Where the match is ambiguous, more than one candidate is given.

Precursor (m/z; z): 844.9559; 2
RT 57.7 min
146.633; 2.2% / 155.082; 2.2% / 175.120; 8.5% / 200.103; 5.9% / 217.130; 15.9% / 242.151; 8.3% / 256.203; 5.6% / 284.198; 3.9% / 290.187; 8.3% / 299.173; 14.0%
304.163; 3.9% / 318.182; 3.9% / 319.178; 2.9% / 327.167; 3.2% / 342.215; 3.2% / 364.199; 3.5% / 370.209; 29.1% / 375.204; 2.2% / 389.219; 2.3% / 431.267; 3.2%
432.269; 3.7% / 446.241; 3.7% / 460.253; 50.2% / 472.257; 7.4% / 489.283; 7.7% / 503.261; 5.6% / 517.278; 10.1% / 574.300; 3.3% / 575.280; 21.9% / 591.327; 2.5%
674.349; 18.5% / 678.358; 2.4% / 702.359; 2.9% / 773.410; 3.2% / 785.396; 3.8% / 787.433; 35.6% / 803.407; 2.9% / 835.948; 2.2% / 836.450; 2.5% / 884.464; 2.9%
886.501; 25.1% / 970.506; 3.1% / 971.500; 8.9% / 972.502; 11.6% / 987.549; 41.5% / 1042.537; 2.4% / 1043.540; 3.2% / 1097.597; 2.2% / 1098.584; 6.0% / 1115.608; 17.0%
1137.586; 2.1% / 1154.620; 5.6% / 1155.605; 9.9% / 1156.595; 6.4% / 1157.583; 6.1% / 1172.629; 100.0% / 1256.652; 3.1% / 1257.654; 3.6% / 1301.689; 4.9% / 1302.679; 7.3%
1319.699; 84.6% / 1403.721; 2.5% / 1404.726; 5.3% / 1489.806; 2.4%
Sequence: AGAK(ac)FGQTVLVDGVER
P(correct): 0.99
PTMs: acetylation on K4 | Formula: C74H121N21O24 | Calculated mass: 1687.8893 Da | Precursor error: +4.7 ppm | Intensity explained: 83% | Bond coverage: 12 of 15 | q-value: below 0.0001 | Organism: Saccharomyces cerevisiae | Residues the ladder does not order: A1-A3, G13-V14
Explained peaks: 175.120 = y1; 200.103 = b3; 242.151 = int AK(ac); 290.187 = int K(ac)F-28; 299.173 = int GAK(ac); 304.163 = y2; 318.182 = int K(ac)F; 342.215 = a4; 370.209 = b4; 375.204 = int K(ac)FG; 389.219 = int AK(ac)F; 446.241 = int GAK(ac)F; 460.253 = y4; 489.283 = a5; 503.261 = int K(ac)FGQ; 517.278 = b5; 574.300 = b6; 575.280 = y5; 674.349 = y6; 702.359 = b7; 785.396 = b8-18; 787.433 = y7; 803.407 = b8; 835.948 = precursor-18^2; 836.450 = precursor-18^2 M+1; 884.464 = b9-18; 886.501 = y8; 987.549 = y9; 1097.597 = b11-17; 1098.584 = y10-17; 1115.608 = y10; 1154.620 = y11-18; 1155.605 = y11-17; 1172.629 = y11; 1301.689 = y12-18; 1302.679 = y12-17; 1319.699 = y12; 1489.806 = y13

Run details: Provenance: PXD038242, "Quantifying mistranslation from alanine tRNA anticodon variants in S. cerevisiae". Sample from Saccharomyces cerevisiae. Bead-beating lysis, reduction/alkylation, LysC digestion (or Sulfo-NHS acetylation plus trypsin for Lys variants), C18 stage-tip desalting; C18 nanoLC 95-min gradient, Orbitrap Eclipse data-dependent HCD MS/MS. Recorded for this sample: material: cells; medium: medium lacking leucine and uracil. Cleavage enzyme: trypsin. Mass spectrometer: Orbitrap Eclipse. Fragmentation method: HCD.